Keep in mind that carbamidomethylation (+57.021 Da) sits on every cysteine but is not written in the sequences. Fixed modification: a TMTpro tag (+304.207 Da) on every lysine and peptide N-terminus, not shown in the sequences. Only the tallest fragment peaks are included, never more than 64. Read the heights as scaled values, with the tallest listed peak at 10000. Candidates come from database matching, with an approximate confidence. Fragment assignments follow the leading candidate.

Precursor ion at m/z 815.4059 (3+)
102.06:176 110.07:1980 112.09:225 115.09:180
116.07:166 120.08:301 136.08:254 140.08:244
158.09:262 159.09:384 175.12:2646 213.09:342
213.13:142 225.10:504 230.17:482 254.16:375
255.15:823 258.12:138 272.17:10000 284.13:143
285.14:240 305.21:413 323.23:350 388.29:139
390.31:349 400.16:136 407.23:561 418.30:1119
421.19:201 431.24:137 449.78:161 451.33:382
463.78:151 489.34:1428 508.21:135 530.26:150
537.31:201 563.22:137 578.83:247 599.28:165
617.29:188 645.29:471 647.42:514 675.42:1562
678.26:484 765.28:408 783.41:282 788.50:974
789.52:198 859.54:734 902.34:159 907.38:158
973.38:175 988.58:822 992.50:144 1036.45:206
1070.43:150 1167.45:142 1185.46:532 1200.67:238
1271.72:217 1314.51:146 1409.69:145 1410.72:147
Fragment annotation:
  175.12 y1+
  272.17 y2+
  1036.45 y8+
  418.30 b1+
  489.34 b2+
  675.42 b3+
  788.50 b4+
  859.54 b5+
  988.58 b6+
  1200.67 b8+
  158.09 y1-NH3+
  254.16 y2-H2O+
  255.15 y2-NH3+
  390.31 a1+
  213.09 internal PD
  225.10 internal HS
  258.12 internal AW
  284.13 internal PDA
  285.14 internal HF
  400.16 internal HFD
  421.19 internal PDAH
  508.21 internal PDAHS
  563.22 internal HFDY
  102.06 imm E
  110.07 imm H
  112.09 imm R-NH3
  120.08 imm F
  136.08 imm Y
  159.09 imm W
  305.21 cleaved tag
Peptide: LAWLAEPDAHSHFDYDPR (confidence 99%)
Modifications: only the fixed ones
Formula: C106[13C]7H159N27[15N]2O32
Monoisotopic mass: 2443.1881 Da
Matched intensity: 76%
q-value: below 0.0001
Taxon: Mus musculus
Measured neutral mass: 2443.196 Da
Order not fixed by the main ion series: P7-D8, A9-H10, S11-D16

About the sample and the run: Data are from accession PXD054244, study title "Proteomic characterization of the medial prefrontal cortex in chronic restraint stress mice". Sample from Mus musculus. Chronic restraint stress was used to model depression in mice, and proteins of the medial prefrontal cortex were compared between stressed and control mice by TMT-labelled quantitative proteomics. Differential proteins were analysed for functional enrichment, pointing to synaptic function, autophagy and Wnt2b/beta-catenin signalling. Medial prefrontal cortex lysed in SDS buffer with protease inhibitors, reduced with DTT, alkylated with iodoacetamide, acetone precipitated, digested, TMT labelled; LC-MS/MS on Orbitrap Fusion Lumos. Experimental condition: material: medial prefrontal cortex. Digestion protease: trypsin. Which instrument? Orbitrap Fusion Lumos.